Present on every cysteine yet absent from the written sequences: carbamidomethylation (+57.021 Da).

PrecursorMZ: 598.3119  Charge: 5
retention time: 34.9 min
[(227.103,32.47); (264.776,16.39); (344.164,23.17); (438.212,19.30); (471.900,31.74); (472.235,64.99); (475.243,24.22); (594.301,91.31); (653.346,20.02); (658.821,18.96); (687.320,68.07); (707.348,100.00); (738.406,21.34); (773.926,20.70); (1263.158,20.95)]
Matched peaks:
475.243 y3 +HYR
687.320 y5 +PD
344.164 y5++
594.301 y10++
658.821 y11++ +E
707.348 y12++ +P
471.900 y12+++
653.346 b11++
227.103 int. PE
Possible sequences:
- LTTLRKDQADYIGVPEAGPFKPDHYR [fairly high, 90%]
Modifications: none; Chemical formula: C135H207N37O40; Error: -2.3 ppm; Backbone bonds with an ion: 6 of 25; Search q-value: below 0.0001; Precursor neutral mass: 2986.523 Da; Residues whose order the peaks leave open: L1-Y11, I12-V14, A17-K21, P22-D23, H24-R26

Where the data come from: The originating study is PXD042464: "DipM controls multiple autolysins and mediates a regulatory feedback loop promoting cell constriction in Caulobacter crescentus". The biological source of the sample is Caulobacter vibrioides. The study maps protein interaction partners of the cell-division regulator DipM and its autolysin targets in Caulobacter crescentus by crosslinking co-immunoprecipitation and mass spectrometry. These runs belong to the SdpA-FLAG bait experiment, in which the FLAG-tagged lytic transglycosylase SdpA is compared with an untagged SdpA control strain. Experimental condition: strain: NA1000 derivative; material: cells; extract: anti-FLAG co-immunoprecipitation after formaldehyde crosslinking. enzyme=trypsin. MS/MS on Q Exactive Plus, fragmentation by HCD.